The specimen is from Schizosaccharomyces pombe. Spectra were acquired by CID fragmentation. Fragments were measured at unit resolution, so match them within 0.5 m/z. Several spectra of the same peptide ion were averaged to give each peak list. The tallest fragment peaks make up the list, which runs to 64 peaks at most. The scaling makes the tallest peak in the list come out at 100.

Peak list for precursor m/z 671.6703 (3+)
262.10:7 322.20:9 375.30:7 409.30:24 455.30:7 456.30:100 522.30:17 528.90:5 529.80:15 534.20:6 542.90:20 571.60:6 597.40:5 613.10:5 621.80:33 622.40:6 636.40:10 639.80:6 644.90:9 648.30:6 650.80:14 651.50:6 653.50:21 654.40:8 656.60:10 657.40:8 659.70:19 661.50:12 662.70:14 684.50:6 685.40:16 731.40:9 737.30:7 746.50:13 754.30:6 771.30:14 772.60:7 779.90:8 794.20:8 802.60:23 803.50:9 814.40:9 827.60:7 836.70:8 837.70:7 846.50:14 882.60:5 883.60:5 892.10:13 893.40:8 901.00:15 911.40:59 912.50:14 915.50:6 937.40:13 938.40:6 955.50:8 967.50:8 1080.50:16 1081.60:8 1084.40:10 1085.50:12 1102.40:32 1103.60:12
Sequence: VIEIDNSPSFPEYLSFR (0.99)
Cleavages seen: 12 of 16
Protein: Vacuolar protein sorting-associated protein 74 (vps74, O14205)
Position in protein: 225-241
Taxon: Schizosaccharomyces pombe
Stretches of unproven order: V1-I2, D5-N6, P8-S9, F16-R17
Marked peaks:
322.20 → y2
409.30 → y3
455.30 → b4
456.30 → y7++
522.30 → y4
529.80 → y8++
542.90 → b10-H2O++
621.80 → y10++
684.50 → b6
685.40 → y5
737.30 → b13-H2O++
746.50 → b13++
754.30 → b7-NH3
771.30 → b7
779.90 → y13++
814.40 → y6
836.70 → y14++
846.50 → b15++
893.40 → y7-H2O
901.00 → y15++
911.40 → y7
912.50 → y7 iso1
937.40 → b9-H2O
955.50 → b9
1102.40 → b10
1103.60 → b10 iso1